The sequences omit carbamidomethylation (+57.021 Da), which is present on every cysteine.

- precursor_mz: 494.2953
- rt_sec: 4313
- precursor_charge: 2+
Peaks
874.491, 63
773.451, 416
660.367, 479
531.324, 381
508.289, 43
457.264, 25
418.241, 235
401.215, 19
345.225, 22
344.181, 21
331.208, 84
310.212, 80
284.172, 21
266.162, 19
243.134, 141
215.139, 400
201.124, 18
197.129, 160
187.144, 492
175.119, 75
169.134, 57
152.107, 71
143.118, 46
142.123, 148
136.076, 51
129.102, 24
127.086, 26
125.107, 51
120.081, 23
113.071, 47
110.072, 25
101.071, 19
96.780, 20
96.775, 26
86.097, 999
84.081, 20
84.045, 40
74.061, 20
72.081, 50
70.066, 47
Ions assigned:
  72.081 imm V
  74.061 imm T
  84.045 imm E-H2O
  86.097 imm L/I
  175.119 y1
  187.144 a2
  197.129 b2-H2O
  201.124 IS internal
  215.139 b2
  243.134 LE internal
  266.162 y5²⁺
  310.212 b3-H2O
  331.208 y3
  344.181 TLE internal
  401.215 y4-NH3
  418.241 y4
  457.264 b4
  531.324 y5
  660.367 y6
  773.451 y7
  874.491 y8
Sequence: LTLEISGVR
Confidence: 99%
Close rivals: none
Mods: none
Formula: C43H78N12O14
Theoretical neutral mass: 986.5760 Da
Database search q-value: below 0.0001
Organism: Bacillus subtilis

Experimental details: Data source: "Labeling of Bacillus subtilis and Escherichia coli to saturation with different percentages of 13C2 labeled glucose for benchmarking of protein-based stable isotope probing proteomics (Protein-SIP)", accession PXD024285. The study's record names Escherichia coli and Bacillus subtilis subsp. subtilis 6051-HGW. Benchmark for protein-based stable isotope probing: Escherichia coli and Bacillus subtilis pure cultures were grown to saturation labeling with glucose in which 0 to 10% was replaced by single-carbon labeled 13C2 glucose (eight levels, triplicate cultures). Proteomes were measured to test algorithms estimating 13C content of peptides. Sample conditions: strain: ATCC 6051; material: cells; medium: Bacillus minimal medium with glucose; treatment: glucose-2-13C labeling; dose: 0% 13C2 glucose (natural abundance). Digested with trypsin. Instrument and fragmentation method: Q Exactive Plus, HCD.